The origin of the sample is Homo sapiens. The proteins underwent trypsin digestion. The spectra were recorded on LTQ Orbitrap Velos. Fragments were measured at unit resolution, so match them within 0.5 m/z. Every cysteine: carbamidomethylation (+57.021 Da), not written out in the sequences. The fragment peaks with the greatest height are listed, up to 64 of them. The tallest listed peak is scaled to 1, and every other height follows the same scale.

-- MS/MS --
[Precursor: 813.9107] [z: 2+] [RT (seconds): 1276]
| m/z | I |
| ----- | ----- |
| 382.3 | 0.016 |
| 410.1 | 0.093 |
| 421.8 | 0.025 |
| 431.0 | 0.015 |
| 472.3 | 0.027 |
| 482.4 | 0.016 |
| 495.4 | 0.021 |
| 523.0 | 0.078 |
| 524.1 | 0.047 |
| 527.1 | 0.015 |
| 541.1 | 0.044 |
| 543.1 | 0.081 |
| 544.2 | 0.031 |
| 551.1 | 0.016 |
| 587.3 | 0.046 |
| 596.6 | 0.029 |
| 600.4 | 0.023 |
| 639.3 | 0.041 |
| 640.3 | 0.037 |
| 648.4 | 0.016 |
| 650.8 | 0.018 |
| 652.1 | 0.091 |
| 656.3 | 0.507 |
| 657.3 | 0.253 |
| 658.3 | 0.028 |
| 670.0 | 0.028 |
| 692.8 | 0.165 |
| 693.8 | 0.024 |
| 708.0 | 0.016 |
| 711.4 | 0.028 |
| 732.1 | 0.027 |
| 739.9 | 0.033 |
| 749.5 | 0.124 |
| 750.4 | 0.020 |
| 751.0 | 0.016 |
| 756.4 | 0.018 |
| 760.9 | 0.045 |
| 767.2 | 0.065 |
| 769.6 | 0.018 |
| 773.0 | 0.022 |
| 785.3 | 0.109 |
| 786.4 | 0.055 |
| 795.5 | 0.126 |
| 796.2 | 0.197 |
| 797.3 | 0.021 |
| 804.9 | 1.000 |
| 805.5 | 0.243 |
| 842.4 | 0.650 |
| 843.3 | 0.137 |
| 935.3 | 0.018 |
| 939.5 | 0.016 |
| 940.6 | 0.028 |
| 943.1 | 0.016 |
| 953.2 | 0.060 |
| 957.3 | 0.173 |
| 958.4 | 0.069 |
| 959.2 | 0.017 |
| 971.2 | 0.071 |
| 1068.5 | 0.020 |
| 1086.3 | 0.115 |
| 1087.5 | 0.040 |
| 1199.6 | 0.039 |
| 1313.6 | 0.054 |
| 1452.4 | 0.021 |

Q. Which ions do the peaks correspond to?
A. b5-H2O+ = 410.1 | y7++ = 421.8 | y10++ = 600.4 | y5-NH3+ = 639.3 | y5+ = 656.3 | y5+ 13C = 657.3 | y13++ = 692.8 | y14++ = 749.5 | y6+ or b8+ = 785.3 | precursor-H2O++ = 804.9 | y7+ = 842.4 | y7+ 13C = 843.3 | y8+ = 957.3 | y8+ 13C = 958.4 | y9+ = 1086.3 | y9+ 13C = 1087.5 | y10+ = 1199.6 | y12+ = 1313.6

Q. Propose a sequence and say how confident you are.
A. ELAGGLEDGEPQQKR (secure, 99%)